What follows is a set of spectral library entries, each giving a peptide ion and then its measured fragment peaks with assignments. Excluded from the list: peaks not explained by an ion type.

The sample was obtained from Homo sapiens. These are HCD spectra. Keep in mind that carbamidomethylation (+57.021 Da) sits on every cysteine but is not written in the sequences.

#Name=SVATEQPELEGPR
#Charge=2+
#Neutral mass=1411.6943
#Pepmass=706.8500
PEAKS
101.0711 ... 8 imm Q
102.0550 ... 9 imm E
158.0921 ... 3 y1-NH3
159.1125 ... 39 a2
175.1188 ... 16 y1
187.1075 ... 35 b2
240.1342 ... 4 b3-H2O
258.1426 ... 15 b3
272.1719 ... 7 y2
284.1238 ... 7 EGP internal
329.1926 ... 15 y3
359.1569 ... 4 TEQ internal
359.1922 ... 8 b4
399.2098 ... 7 y7 2+
454.2352 ... 6 y8-H2O 2+
458.2325 ... 7 y4
470.2238 ... 9 b5-H2O
598.2828 ... 6 b6-H2O
604.7968 ... 3 y11-H2O 2+
797.4146 ... 100 y7
908.4442 ... 8 y8-NH3
925.4749 ... 28 y8
1054.5143 ... 19 y9
1155.5624 ... 16 y10
1226.5978 ... 20 y11
Probability: 90%

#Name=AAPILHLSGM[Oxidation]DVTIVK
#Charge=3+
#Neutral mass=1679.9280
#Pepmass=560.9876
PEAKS
110.0722 ... 17 imm H
115.0875 ... 58 a2
129.1030 ... 23 y1-H2O
130.0871 ... 18 y1-NH3
143.0824 ... 40 b2
147.1136 ... 41 y1
246.1821 ... 32 y2
324.2292 ... 9 PIL internal
359.2666 ... 8 y3
364.2371 ... 14 ILH internal
411.2278 ... 6 y7 2+
460.3167 ... 28 y4
461.2881 ... 44 PILH internal
513.6280 ... 100 y14 3+
574.3744 ... 22 PILHL internal
576.3238 ... 12 y11-CH4SO 2+
608.3271 ... 34 y11 2+
632.8702 ... 9 y12-CH4SO 2+
664.8700 ... 39 y12 2+
674.4130 ... 25 y6
721.4125 ... 25 y13 2+
737.9409 ... 21 y14-CH4SO 2+
769.9406 ... 39 y14 2+
770.4453 ... 40 y14 2+ M+1
814.4724 ... 11 y8-CH4SO
878.4658 ... 20 y8
901.5045 ... 21 y9-CH4SO
965.5031 ... 37 y9
1014.5881 ... 7 y10-CH4SO
1078.5785 ... 19 y10
1215.6558 ... 4 y11
Probability: 99%

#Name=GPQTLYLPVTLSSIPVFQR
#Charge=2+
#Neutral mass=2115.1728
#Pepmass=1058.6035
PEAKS
101.0713 ... 8 imm Q
120.0807 ... 5 imm F
127.0863 ... 3 a2
136.0755 ... 5 imm Y
155.0811 ... 5 b2
169.1335 ... 3 PV-CO internal
175.1191 ... 6 y1
183.1495 ... 4 LP-CO internal
197.1284 ... 4 PV internal
198.1246 ... 2 PQ-CO internal
201.1229 ... 3 VT internal
211.1442 ... 3 LP internal
215.1394 ... 5 TL internal
226.1181 ... 14 PQ internal
265.1315 ... 1 b3-H2O
277.1546 ... 1 LY internal
280.1639 ... 3 PVT-H2O internal
283.1398 ... 10 b3
298.1782 ... 3 PVT internal
309.1551 ... 12 PQT-H2O internal
327.1667 ... 7 PQT internal
344.1952 ... 2 PVF internal
366.1764 ... 14 b4-H2O
378.2030 ... 3 TLY internal
384.1859 ... 7 b4
440.2490 ... 2 PQTL internal
450.2477 ... 2 y3
469.2762 ... 5 a5
479.2607 ... 13 b5-H2O
497.2723 ... 5 b5
549.3066 ... 3 y4
565.3310 ... 3 y10-H2O 2+
585.3270 ... 2 PVTLSS internal
629.3406 ... 8 y5-NH3
632.3404 ... 3 a6
642.3220 ... 12 b6-H2O
646.3670 ... 19 y5
660.3311 ... 6 b6
755.4086 ... 8 b7-H2O
759.4532 ... 3 y6
773.4209 ... 4 b7
846.4788 ... 4 y7
933.5143 ... 9 y8
1046.5934 ... 4 y9
1147.6497 ... 8 y10
1246.7094 ... 3 y11
1325.7489 ... 2 y12-H2O
1326.7383 ... 3 y12-NH3
1343.7662 ... 100 y12
1456.8511 ... 18 y13
1457.8523 ... 20 y13 M+1
1619.9207 ... 18 y14
1732.9889 ... 3 y15
1733.9993 ... 4 y15 M+1
Probability: 99%